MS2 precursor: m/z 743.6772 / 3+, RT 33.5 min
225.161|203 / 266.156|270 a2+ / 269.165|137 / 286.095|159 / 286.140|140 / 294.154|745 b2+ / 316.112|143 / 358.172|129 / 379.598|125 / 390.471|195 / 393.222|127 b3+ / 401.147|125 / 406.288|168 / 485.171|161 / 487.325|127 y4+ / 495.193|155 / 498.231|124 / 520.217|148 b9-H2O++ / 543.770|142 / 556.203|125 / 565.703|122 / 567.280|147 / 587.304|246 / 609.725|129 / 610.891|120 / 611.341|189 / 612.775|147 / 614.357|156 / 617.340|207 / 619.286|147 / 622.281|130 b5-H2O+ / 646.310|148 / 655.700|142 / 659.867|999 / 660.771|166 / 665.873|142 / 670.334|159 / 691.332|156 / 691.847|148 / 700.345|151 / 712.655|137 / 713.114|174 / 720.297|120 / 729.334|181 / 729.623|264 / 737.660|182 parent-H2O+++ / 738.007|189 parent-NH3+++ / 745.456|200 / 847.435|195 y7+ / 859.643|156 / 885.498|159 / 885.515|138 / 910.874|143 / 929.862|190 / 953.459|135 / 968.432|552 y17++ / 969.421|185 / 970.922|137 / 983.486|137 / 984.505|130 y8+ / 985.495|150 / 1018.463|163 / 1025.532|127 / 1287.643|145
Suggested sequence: [+57.0215]-HVVSC[+57.0215]SSQDSTHC[+57.0215]AENLLK
Estimated confidence: long shot
Other contenders: H[+57.0215]VVSC[+57.0215]SSQDSTHC[+57.0215]AENLLK, long shot

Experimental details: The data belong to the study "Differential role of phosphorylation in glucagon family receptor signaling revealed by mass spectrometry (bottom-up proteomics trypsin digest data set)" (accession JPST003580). Sample origin: Homo sapiens. Conditions of this sample: strain: FreeStyle 293-F; material: cells; treatment: biotinylated GCGR agonist; dose: 1 µM; time: 10 min. Peptides were produced with trypsin as the protease.